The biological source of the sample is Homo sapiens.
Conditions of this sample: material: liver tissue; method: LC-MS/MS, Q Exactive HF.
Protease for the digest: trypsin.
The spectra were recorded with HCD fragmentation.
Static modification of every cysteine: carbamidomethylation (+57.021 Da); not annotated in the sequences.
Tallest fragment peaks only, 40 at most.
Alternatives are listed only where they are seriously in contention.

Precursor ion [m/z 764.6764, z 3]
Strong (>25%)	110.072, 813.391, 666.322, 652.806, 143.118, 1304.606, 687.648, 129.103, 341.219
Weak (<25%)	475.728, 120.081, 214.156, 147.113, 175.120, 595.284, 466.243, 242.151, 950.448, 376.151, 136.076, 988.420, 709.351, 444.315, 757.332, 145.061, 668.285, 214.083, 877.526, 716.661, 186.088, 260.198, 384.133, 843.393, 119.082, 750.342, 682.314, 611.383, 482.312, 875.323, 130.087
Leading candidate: [+43.0058]-TSPYDHMLPGAEHFAEYAGR
Match confidence: 99%
Neutral mass: 2291.007 Da | Residues the ladder does not order: P3-D5, H6-M7, P9-E12, Y17-G19
Assigned peaks: 110.072 imm. H; 120.081 imm. F; 136.076 imm. Y; 145.061 b(1); 175.120 y(1); 214.083 b(2)-18; 376.151 internal PYD; 384.133 internal DHM; 466.243 y(4); 475.728 y(8)^2+; 595.284 y(5); 652.806 y(12)^2+; 666.322 y(6); 687.648 y(18)^3+; 709.351 y(13)^2+; 716.661 y(19)^3+; 757.332 internal PYDHML; 813.391 y(7); 843.393 y(15)^2+; 950.448 y(8); 988.420 b(8); 1304.606 y(12)